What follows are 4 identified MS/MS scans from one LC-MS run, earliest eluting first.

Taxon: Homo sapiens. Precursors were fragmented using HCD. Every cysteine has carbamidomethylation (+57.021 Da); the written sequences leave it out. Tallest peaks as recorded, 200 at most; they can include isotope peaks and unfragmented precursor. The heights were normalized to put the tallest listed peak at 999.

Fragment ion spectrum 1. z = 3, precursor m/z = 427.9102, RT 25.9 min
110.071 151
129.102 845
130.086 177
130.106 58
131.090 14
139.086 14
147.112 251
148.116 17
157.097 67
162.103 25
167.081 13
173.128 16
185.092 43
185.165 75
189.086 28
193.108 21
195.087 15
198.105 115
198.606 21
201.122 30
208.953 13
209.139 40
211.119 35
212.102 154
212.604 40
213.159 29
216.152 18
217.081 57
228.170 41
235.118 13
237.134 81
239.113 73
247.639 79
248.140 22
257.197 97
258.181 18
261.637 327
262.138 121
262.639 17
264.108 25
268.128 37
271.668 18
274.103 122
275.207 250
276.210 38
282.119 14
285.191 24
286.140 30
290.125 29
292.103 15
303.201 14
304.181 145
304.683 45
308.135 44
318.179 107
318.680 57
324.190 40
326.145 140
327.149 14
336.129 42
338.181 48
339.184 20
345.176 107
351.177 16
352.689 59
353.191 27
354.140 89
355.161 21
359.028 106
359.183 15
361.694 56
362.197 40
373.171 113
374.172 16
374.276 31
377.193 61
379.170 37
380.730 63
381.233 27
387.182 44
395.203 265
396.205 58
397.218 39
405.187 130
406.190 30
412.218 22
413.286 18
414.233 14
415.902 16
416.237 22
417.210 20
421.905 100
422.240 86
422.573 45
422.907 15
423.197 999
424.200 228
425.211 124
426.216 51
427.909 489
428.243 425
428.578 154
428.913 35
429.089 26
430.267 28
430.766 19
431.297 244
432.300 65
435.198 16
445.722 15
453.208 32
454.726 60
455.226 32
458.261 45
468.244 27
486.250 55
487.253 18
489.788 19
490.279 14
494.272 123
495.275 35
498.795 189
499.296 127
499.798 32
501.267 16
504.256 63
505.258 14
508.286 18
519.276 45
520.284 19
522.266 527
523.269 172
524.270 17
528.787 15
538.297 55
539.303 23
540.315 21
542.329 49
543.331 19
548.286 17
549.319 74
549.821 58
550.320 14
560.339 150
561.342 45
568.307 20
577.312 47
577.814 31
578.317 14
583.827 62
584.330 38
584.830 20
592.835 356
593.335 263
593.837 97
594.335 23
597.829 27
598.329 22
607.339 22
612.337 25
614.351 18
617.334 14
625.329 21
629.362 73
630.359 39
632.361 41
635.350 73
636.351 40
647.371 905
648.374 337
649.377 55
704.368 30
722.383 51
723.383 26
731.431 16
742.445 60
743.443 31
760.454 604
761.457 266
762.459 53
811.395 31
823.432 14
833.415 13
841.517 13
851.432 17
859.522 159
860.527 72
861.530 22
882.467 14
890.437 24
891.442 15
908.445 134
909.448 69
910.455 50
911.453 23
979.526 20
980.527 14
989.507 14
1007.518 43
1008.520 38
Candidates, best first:
* PSTHVLSEGVKK 0.99
Protein: Acetylcholine receptor subunit delta (CHRND, Q07001)
Residues: 338-349
Organism: Homo sapiens
Residues the ladder does not order: none
Assigned peaks:
ion	m/z
H immonium	110.071
y1-18	129.102
y1-17	130.086
y1-18 isotope	130.106
y1-17 isotope	131.090
y1	147.112
y1 isotope	148.116
a2	157.097
b2-18	167.081
int LS-28	173.128
b2	185.092
int VL-28	185.165
int ST	189.086
int LS	201.122
int HV-28	209.139
int TH-28	211.119
b4^2	212.102
b4^2 isotope	212.604
int VL	213.159
y4^2	216.152
int SE	217.081
int VK	228.170
int HV	237.134
int TH	239.113
y2-18	257.197
y2-17	258.181
b5^2	261.637
b5^2 isotope	262.138
b5^2 2nd isotope	262.639
b3-18	268.128
y5-18^2	271.668
int SEG	274.103
y2	275.207
y2 isotope	276.210
int GVK	285.191
b3	286.140
int STH-18	308.135
b6^2	318.179
b6^2 isotope	318.680
y6^2	324.190
int STH	326.145
int STH isotope	327.149
int THV	338.181
int THV isotope	339.184
b7-18^2	352.689
b7-18^2 isotope	353.191
b7^2	361.694
b7^2 isotope	362.197
int SEGV	373.171
int SEGV isotope	374.172
y3	374.276
y7^2	380.730
y7^2 isotope	381.233
a4	395.203
a4 isotope	396.205
b4-18	405.187
b4-18 isotope	406.190
y4-18	413.286
int EGVK	414.233
b8-18^2	417.210
parent-18^3	421.905
parent-18^3 isotope	422.240
parent-18^3 2nd isotope	422.573
parent-18^3 3rd isotope	422.907
b4	423.197
b4 isotope	424.200
int STHV	425.211
int STHV isotope	426.216
parent^3	427.909
parent^3 isotope	428.243
parent^3 2nd isotope	428.578
parent^3 3rd isotope	428.913
y8^2	430.267
y8^2 isotope	430.766
y4	431.297
y4 isotope	432.300
b9-18^2	445.722
b9^2	454.726
b9^2 isotope	455.226
y9-18^2	489.788
y9-17^2	490.279
a5	494.272
a5 isotope	495.275
y9^2	498.795
y9^2 isotope	499.296
y9^2 2nd isotope	499.798
b10^2	504.256
b5	522.266
b5 isotope	523.269
b5 2nd isotope	524.270
y10-18^2	540.315
y5-18	542.329
y5-18 isotope	543.331
y10^2	549.319
y10^2 isotope	549.821
y10^2 2nd isotope	550.320
y5	560.339
y5 isotope	561.342
b11^2	568.307
y11-18^2	583.827
y11-18^2 isotope	584.330
y11-18^2 2nd isotope	584.830
y11^2	592.835
y11^2 isotope	593.335
y11^2 2nd isotope	593.837
y11^2 3rd isotope	594.335
b6-18	617.334
y6-18	629.362
y6-18 isotope	630.359
b6	635.350
b6 isotope	636.351
y6	647.371
y6 isotope	648.374
y6 2nd isotope	649.377
b7-18	704.368
b7	722.383
b7 isotope	723.383
y7-18	742.445
y7-18 isotope	743.443
y7	760.454
y7 isotope	761.457
y7 2nd isotope	762.459
b8-18	833.415
y8-18	841.517
y8	859.522
y8 isotope	860.527
y8 2nd isotope	861.530
b9-18	890.437
b9-18 isotope	891.442
b9	908.445
b9 isotope	909.448
b9 2nd isotope	910.455
b9 3rd isotope	911.453
b10-18	989.507
b10	1007.518
b10 isotope	1008.520

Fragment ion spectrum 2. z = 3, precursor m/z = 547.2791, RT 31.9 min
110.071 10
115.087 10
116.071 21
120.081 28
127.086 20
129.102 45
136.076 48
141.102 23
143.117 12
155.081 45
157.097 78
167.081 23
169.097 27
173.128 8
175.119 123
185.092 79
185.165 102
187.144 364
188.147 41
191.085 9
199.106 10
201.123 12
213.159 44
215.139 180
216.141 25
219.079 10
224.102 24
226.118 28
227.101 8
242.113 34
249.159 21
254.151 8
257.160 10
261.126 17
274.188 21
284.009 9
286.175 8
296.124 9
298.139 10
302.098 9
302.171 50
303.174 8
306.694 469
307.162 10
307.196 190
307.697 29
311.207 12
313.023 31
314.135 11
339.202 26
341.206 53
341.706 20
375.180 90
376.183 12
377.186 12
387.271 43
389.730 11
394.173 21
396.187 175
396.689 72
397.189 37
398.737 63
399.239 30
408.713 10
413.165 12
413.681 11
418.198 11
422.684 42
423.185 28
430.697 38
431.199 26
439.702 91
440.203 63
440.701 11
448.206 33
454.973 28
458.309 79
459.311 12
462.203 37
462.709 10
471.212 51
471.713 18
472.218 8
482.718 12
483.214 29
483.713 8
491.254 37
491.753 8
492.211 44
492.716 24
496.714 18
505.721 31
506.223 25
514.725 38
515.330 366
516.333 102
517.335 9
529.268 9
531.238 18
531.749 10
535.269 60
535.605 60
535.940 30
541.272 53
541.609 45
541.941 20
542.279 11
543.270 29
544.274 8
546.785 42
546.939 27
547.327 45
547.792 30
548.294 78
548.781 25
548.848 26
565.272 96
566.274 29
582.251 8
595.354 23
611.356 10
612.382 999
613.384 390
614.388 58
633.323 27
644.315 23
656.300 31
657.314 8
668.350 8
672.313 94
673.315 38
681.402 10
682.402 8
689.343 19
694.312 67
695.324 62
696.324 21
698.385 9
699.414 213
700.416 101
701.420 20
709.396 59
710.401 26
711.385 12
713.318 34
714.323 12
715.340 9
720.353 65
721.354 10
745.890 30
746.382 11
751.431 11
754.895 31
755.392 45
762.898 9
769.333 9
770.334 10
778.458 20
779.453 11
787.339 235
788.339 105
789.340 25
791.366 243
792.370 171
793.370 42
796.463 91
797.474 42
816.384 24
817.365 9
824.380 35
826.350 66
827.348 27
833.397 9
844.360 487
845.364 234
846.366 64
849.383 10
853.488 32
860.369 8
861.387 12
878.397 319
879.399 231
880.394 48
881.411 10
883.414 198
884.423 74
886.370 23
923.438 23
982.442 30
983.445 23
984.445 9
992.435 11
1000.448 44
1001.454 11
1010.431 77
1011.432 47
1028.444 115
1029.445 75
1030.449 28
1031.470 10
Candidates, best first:
* MSRPAEDGPSPGALVR 0.99
Protein: Acetylcholine receptor subunit delta (CHRND, Q07001)
Residues: 361-376
Organism: Homo sapiens
Residues the ladder does not order: P4-A5
Assigned peaks:
ion	m/z
int GP-28	127.086
int PA-28	141.102
int GP	155.081
int PS-28	157.097
int PS-18	167.081
int PA	169.097
y1	175.119
int PS	185.092
int LV-28	185.165
a2	191.085
int LV	213.159
b2	219.079
int GPS-18	224.102
int PGA	226.118
int GPS	242.113
y2-17	257.160
y2	274.188
int PAE	298.139
int EDG	302.098
y6^2	306.694
y6^2 isotope	307.196
y6^2 2nd isotope	307.697
int PGAL	339.202
y7-18^2	341.206
y7-18^2 isotope	341.706
b3	375.180
b3 isotope	376.183
y3	387.271
y8-18^2	389.730
b7^2	394.173
y8^2	398.737
y8^2 isotope	399.239
int PAED	413.165
b8-18^2	413.681
b8^2	422.684
b8^2 isotope	423.185
y4	458.309
y4 isotope	459.311
b9-18^2	462.203
b9-18^2 isotope	462.709
b9^2	471.212
b9^2 isotope	471.713
b9^2 2nd isotope	472.218
b10-18^2	505.721
b10-18^2 isotope	506.223
b10^2	514.725
y5	515.330
y5 isotope	516.333
y5 2nd isotope	517.335
parent-18^3	541.272
parent-18^3 isotope	541.609
parent-18^3 2nd isotope	541.941
parent-18^3 3rd isotope	542.279
b5	543.270
b5 isotope	544.274
y6-17	595.354
y6	612.382
y6 isotope	613.384
y6 2nd isotope	614.388
y13^2	633.323
a6	644.315
b6	672.313
b6 isotope	673.315
y7-18	681.402
y7-18 isotope	682.402
y7	699.414
y7 isotope	700.416
y7 2nd isotope	701.420
y15-18^2	745.890
y15-17^2	746.382
y15^2	754.895
y15^2 isotope	755.392
b7-18	769.333
y8-18	778.458
b7	787.339
b7 isotope	788.339
b7 2nd isotope	789.340
y8	796.463
b8-18	826.350
b8-18 isotope	827.348
b8	844.360
b8 isotope	845.364
b8 2nd isotope	846.366
y9	853.488
a10	1000.448
a10 isotope	1001.454
b10-18	1010.431
b10-18 isotope	1011.432
b10	1028.444
b10 isotope	1029.445
b10 2nd isotope	1030.449

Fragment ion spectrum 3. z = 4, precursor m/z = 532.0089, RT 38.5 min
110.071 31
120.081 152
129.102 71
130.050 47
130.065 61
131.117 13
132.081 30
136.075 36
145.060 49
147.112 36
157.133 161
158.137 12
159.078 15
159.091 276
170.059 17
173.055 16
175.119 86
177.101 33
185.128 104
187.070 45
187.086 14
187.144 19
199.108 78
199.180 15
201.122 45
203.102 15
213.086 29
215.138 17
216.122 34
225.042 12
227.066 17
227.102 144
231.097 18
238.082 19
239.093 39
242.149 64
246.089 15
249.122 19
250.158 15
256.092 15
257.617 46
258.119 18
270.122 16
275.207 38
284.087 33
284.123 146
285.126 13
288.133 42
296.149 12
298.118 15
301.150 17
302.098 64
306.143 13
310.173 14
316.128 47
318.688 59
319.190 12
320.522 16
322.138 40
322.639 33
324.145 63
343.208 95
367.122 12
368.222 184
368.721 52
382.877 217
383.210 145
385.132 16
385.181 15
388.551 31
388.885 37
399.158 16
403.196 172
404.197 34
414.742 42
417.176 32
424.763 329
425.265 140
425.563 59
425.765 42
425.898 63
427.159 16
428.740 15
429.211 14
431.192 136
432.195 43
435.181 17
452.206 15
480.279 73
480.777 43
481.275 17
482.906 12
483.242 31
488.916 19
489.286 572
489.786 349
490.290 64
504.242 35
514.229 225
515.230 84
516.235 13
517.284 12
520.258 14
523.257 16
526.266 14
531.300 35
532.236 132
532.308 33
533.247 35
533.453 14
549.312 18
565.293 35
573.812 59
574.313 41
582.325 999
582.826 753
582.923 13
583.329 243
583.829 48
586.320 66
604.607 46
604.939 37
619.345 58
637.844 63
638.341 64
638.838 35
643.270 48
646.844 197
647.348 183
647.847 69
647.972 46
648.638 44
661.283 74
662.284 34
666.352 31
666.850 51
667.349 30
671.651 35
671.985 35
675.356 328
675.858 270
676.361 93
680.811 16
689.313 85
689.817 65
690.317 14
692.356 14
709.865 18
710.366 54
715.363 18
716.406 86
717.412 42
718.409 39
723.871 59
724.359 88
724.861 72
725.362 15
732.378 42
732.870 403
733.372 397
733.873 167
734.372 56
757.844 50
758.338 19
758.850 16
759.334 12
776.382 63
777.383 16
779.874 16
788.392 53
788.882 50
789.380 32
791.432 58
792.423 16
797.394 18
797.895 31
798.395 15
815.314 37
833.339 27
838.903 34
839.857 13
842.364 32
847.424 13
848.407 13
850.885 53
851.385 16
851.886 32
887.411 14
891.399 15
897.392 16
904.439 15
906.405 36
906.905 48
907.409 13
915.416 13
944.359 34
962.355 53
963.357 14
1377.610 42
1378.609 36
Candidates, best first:
* PEGFTEN[Deamidated]GEWEIVHRPAR 0.99
Protein: Acetylcholine receptor subunit delta (CHRND, Q07001)
Residues: 202-219
Organism: Homo sapiens
Residues the ladder does not order: P1-E2, P16-A17
Assigned peaks:
ion	m/z
H immonium	110.071
F immonium	120.081
int N[Deamidated]G-28	145.060
int EG-28	159.078
W immonium	159.091
int N[Deamidated]G	173.055
y1	175.119
int EG	187.070
a2	199.108
int TE-28	203.102
int TE-18	213.086
b2	227.102
int TE	231.097
int FT	249.122
y4^2	250.158
int EN[Deamidated]G-18	284.087
b3	284.123
b3 isotope	285.126
int EW-28	288.133
int EW-18	298.118
int EN[Deamidated]G	302.098
int GFT	306.143
y5-17^2	310.173
int EW	316.128
y5^2	318.688
y5^2 isotope	319.190
y3	343.208
y6^2	368.222
y6^2 isotope	368.721
y9^3	388.551
y9^3 isotope	388.885
a4	403.196
a4 isotope	404.197
y7^2	424.763
y7^2 isotope	425.265
y7^2 2nd isotope	425.765
int WEI	429.211
b4	431.192
b4 isotope	432.195
y8-18^2	480.279
y8-18^2 isotope	480.777
y8-18^2 2nd isotope	481.275
y12^3	488.916
y8^2	489.286
y8^2 isotope	489.786
int VHRP	490.290
b5-18	514.229
b5-18 isotope	515.230
b5-18 2nd isotope	516.235
y9-17^2	573.812
y9-17^2 isotope	574.313
y9^2	582.325
y9^2 isotope	582.826
y9^2 2nd isotope	583.329
y9^2 3rd isotope	583.829
y5-17	619.345
y10-18^2	637.844
y10-18^2 isotope	638.341
y10-18^2 2nd isotope	638.838
b6-18	643.270
y10^2	646.844
y10^2 isotope	647.348
y10^2 2nd isotope	647.847
b6	661.283
b6 isotope	662.284
y11-18^2	666.352
y11^2	675.356
y11^2 isotope	675.858
y11^2 2nd isotope	676.361
y12-18^2	723.871
y12-17^2	724.359
y12-17^2 isotope	724.861
y12-17^2 2nd isotope	725.362
y12^2	732.870
y12^2 isotope	733.372
y12^2 2nd isotope	733.873
y12^2 3rd isotope	734.372
y13-18^2	788.392
y13-17^2	788.882
y13-17^2 isotope	789.380
y13^2	797.394
y13^2 isotope	797.895
y13^2 2nd isotope	798.395
b8-18	815.314
y14-18^2	838.903
b9-18	944.359

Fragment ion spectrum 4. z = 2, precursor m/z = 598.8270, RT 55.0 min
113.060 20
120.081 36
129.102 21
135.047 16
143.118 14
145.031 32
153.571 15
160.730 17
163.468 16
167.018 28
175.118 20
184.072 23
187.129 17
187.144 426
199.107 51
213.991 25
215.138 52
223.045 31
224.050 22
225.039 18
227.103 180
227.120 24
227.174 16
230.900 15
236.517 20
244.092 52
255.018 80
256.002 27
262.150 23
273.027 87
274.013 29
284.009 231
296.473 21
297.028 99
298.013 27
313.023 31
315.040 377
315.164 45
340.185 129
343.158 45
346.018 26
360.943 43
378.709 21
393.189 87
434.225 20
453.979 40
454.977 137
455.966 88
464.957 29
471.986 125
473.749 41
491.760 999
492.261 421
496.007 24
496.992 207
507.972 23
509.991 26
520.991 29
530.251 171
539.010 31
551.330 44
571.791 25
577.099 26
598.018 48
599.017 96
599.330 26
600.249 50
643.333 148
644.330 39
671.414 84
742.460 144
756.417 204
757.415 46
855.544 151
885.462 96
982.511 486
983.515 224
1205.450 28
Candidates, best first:
* TLPELLHMSR 0.99
Protein: Acetylcholine receptor subunit delta (CHRND, Q07001)
Residues: 354-363
Organism: Homo sapiens
Residues the ladder does not order: T1-L2
Assigned peaks:
ion	m/z
y1	175.118
a2	187.144
int PE-28	199.107
b2	215.138
int PE	227.103
int LL	227.174
y2	262.150
int LPE	340.185
y6^2	378.709
y3	393.189
y7-18^2	434.225
y8^2	491.760
y8^2 isotope	492.261
y4	530.251
y5	643.333
y5 isotope	644.330
y6	756.417
y6 isotope	757.415
y7	885.462
y8	982.511
y8 isotope	983.515